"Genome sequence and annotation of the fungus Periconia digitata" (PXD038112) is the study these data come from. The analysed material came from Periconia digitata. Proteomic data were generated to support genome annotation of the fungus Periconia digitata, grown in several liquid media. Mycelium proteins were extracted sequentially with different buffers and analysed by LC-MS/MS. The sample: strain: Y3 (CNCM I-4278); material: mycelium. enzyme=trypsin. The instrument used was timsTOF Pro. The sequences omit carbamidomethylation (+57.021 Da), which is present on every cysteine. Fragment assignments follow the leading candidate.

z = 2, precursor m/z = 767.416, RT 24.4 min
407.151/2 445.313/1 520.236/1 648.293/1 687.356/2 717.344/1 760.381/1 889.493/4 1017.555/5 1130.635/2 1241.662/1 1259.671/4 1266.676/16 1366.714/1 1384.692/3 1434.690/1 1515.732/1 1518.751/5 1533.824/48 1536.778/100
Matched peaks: y12 at 1266.676
Possible peptides: {"APVPAQEQGLALPSR": 0.60, "something else": 0.40}
Neutral mass: 1532.817 Da